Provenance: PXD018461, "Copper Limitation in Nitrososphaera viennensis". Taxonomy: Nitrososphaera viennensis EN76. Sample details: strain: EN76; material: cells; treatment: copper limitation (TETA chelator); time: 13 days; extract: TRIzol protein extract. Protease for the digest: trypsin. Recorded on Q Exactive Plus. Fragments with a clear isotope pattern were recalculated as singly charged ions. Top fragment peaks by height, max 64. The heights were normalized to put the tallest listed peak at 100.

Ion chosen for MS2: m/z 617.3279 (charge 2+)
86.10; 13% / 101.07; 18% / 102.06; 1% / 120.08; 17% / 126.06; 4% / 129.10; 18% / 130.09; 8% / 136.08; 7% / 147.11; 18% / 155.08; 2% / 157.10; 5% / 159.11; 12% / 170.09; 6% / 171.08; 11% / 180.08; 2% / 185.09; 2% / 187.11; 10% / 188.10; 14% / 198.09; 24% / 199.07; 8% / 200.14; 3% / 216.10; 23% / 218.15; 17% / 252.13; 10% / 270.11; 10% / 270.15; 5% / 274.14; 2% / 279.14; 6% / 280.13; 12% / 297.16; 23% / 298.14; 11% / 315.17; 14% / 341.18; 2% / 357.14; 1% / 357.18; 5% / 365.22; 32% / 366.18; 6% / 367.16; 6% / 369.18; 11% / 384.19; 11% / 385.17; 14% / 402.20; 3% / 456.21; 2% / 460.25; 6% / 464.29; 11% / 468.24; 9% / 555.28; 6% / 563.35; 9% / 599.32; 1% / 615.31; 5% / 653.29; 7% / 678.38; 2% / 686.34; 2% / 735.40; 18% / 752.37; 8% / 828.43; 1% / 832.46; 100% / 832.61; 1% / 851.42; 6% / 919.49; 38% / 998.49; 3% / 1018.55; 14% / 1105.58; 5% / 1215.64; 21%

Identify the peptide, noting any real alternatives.
QSVSPGDVVFAK
Estimated confidence: secure

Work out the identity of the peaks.
y8 at 832.46 | y9 at 919.49 | y3 at 365.22 | b2-H2O at 198.09 | b3-H2O at 297.16 | b2 at 216.10 | y1 at 147.11 | y7 at 735.40 | y1-H2O at 129.10 | a1 at 101.07 | imm. F at 120.08 | y2 at 218.15 | a2 at 188.10 | b3 at 315.17 | y10 at 1018.55 | b4-NH3 at 385.17 | internal SV-CO at 159.11 | internal PGDV at 369.18 | b3-NH3 at 298.14 | y4 at 464.29 | b4-H2O at 384.19 | internal SV at 187.11 | internal PGD at 270.11 | internal PGDVV at 468.24 | y5 at 563.35 | b2-NH3 at 199.07 | y1-NH3 at 130.09 | b7-H2O at 653.29 | b9-H2O at 851.42 | y9^2 at 460.25 | internal PGDVVF at 615.31 | internal SP-CO at 157.10 | b4 at 402.20 | y2-H2O at 200.14 | b10-H2O at 998.49 | y6 at 678.38 | internal VSPG at 341.18 | internal SVS at 274.14 | internal SP at 185.09 | internal PG at 155.08 | internal SPGD at 357.14